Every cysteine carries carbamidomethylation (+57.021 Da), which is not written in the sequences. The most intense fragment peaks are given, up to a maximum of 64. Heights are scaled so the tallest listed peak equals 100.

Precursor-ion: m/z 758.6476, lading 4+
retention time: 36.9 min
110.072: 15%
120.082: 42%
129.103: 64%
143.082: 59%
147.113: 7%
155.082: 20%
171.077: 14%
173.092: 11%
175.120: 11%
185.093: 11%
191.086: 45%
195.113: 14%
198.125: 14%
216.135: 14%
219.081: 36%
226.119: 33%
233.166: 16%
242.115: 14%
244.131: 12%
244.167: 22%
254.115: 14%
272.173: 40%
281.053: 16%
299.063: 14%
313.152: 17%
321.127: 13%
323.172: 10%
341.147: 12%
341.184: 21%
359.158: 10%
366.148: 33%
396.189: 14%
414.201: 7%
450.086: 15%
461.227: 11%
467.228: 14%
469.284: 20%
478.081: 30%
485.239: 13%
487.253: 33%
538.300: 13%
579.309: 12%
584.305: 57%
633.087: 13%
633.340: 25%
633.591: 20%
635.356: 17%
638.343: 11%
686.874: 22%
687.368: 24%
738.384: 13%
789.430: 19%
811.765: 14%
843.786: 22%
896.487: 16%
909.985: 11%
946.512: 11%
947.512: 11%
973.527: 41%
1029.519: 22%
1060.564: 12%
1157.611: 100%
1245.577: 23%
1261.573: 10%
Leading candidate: STAATAPPSSSKPGPPPQSKPNSSFRPPQK (90%)
Mods: none
Elemental formula: C132H211N39O43
Calculated mass: 3030.5523 Da
Share of listed intensity explained: 48%
Backbone bonds with an ion: 9 of 29
Stretches of unproven order: S1-A6, P7-K12, P13-G14, P15-Q18, S19-K20, S23-R26, P27-Q29
Annotation:
120.082  imm(F)
129.103  y1-H2O
147.113  y1
171.077  b2-H2O
226.119  TAA-H2O internal
242.115  b3-H2O
244.131  TAA internal
313.152  b4-H2O
323.172  PPQ internal
341.184  ATAP internal
359.158  PSSS internal
414.201  b5-H2O
469.284  y4
485.239  b6-H2O
487.253  PSSSK internal
538.300  PPQSK internal
579.309  y10++
584.305  PPSSSK internal
635.356  PPPQSK internal
686.874  y12++
843.786  y24+++
896.487  y16++
946.512  y8
947.512  y8 M+1
973.527  y18++
1060.564  y9
1157.611  y10

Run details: Source organism: Homo sapiens. Ions fragmented via HCD.